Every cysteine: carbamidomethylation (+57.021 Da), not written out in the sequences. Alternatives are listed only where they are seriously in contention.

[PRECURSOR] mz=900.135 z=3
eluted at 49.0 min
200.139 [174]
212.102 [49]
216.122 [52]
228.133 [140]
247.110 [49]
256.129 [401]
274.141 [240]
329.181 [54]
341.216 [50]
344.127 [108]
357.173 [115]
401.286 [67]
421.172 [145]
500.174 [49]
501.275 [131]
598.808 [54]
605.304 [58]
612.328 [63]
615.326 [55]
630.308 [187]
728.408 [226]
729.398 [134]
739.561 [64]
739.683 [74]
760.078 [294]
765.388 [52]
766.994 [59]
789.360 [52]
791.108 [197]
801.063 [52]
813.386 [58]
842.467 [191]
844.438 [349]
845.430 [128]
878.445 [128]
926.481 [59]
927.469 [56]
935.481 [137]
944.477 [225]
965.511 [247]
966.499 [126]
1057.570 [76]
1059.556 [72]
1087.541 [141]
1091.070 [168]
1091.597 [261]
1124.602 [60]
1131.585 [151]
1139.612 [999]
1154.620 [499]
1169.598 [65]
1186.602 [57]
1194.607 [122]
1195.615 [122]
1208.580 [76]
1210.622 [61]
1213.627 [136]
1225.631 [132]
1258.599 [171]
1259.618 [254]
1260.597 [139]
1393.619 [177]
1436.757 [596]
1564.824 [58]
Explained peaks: y5 = 501.275; y6 = 615.326; y7 = 728.408; y9 = 944.477; y10 = 1057.570; y11 = 1154.620; y12 = 1225.631; y14 = 1436.757; y15 = 1564.824; y18²⁺ = 935.481; y21²⁺ = 1091.070; y22²⁺ = 1139.612; b3 = 274.141; b4 = 421.172; y9-H2O = 926.481; y9-NH3 = 927.469; b3-H2O = 256.129; b24-NH3²⁺ = 1210.622; int. LN-CO = 200.139; int. PN = 212.102; int. LN = 228.133; int. VM[Oxidation] = 247.110
Assignment: SSVM[Oxidation]PPTITGFKPNAPLTDLNPAASR (almost certain)
Modifications: oxidation on M4; Intensity explained: 48%; Bond coverage: 13 of 25; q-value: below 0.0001; From protein: Centrosome-associated protein 350 (CEP350, Q5VT06); Protein's organism: Homo sapiens; Order not shown by the fragments: S1-V3, P6-I8, T9-F11, P13-N14, T18-D19, P22-R26

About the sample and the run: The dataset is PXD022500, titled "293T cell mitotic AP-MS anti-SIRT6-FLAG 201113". Species: Homo sapiens. Experimental condition: strain: HEK293T; material: cells; treatment: paclitaxel (mitotic arrest); time: mitosis; medium: DMEM with 10% fetal bovine serum; extract: anti-FLAG immunoprecipitation, in-gel digest. The peptides result from digestion with trypsin. How were the spectra acquired? On Q Exactive HF, using HCD.